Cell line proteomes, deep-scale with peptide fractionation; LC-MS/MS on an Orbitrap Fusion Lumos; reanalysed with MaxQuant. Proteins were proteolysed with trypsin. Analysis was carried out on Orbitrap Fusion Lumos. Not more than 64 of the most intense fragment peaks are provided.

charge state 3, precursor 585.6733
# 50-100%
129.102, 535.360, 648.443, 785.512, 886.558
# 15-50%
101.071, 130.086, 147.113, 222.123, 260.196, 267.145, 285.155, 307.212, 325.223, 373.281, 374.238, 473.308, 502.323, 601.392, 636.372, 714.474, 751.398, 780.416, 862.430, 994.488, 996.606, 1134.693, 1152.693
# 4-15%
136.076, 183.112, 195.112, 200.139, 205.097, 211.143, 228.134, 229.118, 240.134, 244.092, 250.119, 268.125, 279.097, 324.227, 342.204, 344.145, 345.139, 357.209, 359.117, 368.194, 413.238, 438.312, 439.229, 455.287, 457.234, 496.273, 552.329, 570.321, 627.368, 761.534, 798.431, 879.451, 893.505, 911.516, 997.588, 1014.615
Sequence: KPVPLLLDQDYVNLK (very strong, 99%)
Mods: none; Theoretical neutral mass: 1753.9978 Da; Backbone bonds with an ion: 11 of 14; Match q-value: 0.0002; Observed mass: 1753.998 Da
Peaks accounted for:
  147.113 y1
  260.196 y2
  374.238 y3
  473.308 y4
  636.372 y5
  751.398 y6
  879.451 y7
  994.488 y8
  325.223 b3
  535.360 b5
  648.443 b6
  761.534 b7
  129.102 y1-H2O
  130.086 y1-NH3
  357.209 y3-NH3
  862.430 y7-NH3
  307.212 b3-H2O
  324.227 internal-PLL
  342.204 internal-LLD
  359.117 internal-DQD
  455.287 internal-LLLD
  101.071 Imm-Q
  136.076 Imm-Y